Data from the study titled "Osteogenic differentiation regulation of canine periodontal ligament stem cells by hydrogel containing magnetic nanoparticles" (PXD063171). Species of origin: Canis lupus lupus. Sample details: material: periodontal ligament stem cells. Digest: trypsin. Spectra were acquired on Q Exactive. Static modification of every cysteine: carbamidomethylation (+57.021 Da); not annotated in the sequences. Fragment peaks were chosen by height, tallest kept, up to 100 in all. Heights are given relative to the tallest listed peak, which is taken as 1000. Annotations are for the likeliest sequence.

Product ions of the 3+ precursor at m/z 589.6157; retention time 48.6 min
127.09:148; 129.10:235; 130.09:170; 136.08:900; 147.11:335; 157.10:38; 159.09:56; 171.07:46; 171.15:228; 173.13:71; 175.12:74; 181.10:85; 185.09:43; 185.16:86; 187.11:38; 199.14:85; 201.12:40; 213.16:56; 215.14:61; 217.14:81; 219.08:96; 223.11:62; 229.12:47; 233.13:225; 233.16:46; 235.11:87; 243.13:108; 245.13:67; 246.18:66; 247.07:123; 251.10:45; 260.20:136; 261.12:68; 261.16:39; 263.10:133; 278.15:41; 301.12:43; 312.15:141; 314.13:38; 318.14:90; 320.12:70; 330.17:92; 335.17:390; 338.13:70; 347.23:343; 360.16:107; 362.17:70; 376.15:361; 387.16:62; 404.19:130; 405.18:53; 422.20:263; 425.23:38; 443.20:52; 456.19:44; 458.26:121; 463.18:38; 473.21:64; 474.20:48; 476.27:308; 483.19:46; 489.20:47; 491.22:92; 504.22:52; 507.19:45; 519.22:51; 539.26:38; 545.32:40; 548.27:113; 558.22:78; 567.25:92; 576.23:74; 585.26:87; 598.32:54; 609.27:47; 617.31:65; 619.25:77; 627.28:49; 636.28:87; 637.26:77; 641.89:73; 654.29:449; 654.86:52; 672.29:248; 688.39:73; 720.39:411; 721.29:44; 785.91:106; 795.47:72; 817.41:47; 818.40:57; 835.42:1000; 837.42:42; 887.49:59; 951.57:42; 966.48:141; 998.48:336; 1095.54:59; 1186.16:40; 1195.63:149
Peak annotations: 129.10 y1-H2O | 130.09 y1-NH3 | 136.08 immonium Y | 147.11 y1 | 157.10 SP-CO internal | 173.13 SI-CO internal | 185.09 SP internal | 201.12 SI internal | 215.14 LE-CO internal | 219.08 DM-CO internal | 223.11 SY-CO internal | 233.13 PY-CO internal | 243.13 LE internal | 247.07 DM internal | 251.10 SY internal | 260.20 y2 | 261.12 PY internal | 312.15 LES-H2O internal | 318.14 b2-NH3 | 320.12 SYS-H2O internal | 330.17 LES internal | 335.17 b2 | 338.13 SYS internal | 347.23 y3 | 360.16 DML internal | 376.15 PYD internal | 404.19 b3-H2O | 422.20 b3 | 458.26 y4-H2O | 476.27 y4 | 489.20 DMLE internal | 507.19 PYDM internal | 539.26 y9-H2O++ | 548.27 y9++ | 567.25 b4-H2O | 585.26 b4 | 654.29 b5-H2O | 672.29 b5 | 720.39 y6 | 817.41 y7-H2O | 818.40 y7-NH3 | 835.42 y7 | 998.48 y8 | 1095.54 y9
Assignment: YK(+43.01)SYSPYDMLESIK, toss-up, 55% or (+43.01)-YKSYSPYDMLESIK, long shot, 30%
Same sequence; the site is what is uncertain.